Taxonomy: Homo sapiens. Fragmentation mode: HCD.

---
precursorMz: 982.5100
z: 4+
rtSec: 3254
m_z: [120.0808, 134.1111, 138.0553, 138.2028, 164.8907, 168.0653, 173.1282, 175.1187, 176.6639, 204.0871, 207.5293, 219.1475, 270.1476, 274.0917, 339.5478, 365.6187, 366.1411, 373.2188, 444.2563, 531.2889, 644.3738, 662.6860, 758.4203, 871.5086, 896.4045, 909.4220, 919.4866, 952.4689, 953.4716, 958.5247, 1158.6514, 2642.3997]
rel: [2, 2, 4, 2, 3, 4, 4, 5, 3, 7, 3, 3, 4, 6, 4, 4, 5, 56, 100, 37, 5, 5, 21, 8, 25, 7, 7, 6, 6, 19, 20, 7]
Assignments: y1 = 175.1187, y3 = 373.2188, y4 = 444.2563, y5 = 531.2889, y6 = 644.3738, y7 = 758.4203, y8 = 871.5086, y9 = 958.5247, y11 = 1158.6514, a2 = 219.1475, Imm-F = 120.0808
Peptide matches:
  FVN[+0.9840]PVHYDLHVKPLLEEDTYTGTVSISINLSAPTR (prob. 50%)
  FVNPVHYDLHVKPLLEEDTYTGTVSISINLSAPTR with an M+1 precursor (prob. 40%)
Either deamidation, or the instrument picked a heavier isotope.
Observed mass: 3926.011 Da